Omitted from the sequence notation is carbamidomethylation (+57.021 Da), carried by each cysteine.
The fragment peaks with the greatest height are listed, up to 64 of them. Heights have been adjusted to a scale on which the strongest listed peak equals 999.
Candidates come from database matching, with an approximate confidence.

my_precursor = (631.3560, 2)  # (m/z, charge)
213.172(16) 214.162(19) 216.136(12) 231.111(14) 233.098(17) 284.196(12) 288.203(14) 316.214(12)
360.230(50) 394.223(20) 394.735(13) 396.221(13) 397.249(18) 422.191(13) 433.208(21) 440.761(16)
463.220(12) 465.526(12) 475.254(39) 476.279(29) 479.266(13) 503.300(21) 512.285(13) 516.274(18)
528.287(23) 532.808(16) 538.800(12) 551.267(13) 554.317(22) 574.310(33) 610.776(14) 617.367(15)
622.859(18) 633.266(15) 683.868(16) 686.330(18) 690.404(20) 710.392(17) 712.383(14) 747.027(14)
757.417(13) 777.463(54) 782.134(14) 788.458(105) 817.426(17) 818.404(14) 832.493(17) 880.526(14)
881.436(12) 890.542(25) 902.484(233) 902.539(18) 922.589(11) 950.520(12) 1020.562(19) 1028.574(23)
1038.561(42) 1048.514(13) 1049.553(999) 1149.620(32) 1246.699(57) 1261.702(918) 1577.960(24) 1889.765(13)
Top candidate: LVFDPK(+86.04)ELSK
Assignment confidence: 0.90
Modified residues: hydroxyisobutyrylation on K6 | Share of listed intensity explained: 69% | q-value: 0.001 | Neutral mass: 1260.697 Da | Order not fixed by the main ion series: L1-V2, E7-L8, S9-K10
Fragment matches: 216.136: y2-H2O+, 360.230: b3+, 475.254: b4+, 476.279: y4+, 516.274: y8-H2O++, 554.317: int PK(+86.04)EL, 690.404: y5+, 902.484: y7+, 1028.574: b8+, 1049.553: y8+, 1261.702: precursor+

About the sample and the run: Species of origin: Mus musculus. Sample details: material: kidney. Enzyme used for proteolysis: trypsin. The spectra were recorded on timsTOF Pro. Peaks come from MaxQuant's processed lists, in which most multiply charged fragments are given as 1+.